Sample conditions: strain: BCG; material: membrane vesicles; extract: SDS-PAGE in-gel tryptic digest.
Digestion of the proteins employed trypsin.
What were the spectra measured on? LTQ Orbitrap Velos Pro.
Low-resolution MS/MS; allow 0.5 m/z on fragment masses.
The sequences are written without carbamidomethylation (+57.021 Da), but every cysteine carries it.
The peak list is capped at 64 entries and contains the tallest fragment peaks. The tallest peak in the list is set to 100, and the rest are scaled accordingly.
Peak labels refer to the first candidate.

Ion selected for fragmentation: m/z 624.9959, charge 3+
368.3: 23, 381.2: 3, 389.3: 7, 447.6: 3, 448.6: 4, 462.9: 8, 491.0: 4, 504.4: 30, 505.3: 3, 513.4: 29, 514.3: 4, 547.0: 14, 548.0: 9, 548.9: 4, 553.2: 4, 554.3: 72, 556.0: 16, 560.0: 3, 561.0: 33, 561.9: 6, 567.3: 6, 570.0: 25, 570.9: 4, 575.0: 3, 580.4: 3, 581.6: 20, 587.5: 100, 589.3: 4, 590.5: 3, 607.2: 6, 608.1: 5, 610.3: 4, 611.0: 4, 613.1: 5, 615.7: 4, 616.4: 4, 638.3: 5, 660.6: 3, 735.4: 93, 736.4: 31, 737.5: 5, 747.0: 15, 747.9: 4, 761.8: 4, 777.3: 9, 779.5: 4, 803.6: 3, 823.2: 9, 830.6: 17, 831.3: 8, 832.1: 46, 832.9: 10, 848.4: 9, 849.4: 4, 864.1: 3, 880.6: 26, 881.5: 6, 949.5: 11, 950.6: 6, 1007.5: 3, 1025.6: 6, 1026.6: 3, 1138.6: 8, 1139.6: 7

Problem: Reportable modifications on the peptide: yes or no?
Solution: Modifications to report: none.

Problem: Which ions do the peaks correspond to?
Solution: 567.3 y5 | 638.3 y6 | 735.4 y7 | 368.3 y7^2 | 848.4 y8 | 949.5 y9 | 747.0 y13^2 | 803.6 y14^2 | 832.1 y15^2 | 880.6 y16^2 | 587.5 y16^3 | 381.2 b4 | 777.3 b7 | 462.9 b8^2 | 1025.6 b9 | 513.4 b9^2 | 1138.6 b10 | 570.0 b10^2 | 864.1 b16^2 | 1007.5 b9-H2O | 504.4 b9-H2O^2 | 561.0 b10-H2O^2 | 736.4 y7 13C | 849.4 y8 13C | 950.6 y9 13C | 1026.6 b9 13C | 1139.6 b10 13C

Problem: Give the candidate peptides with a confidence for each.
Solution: LPGIMQHFTIPASAFDK
Probability: 99%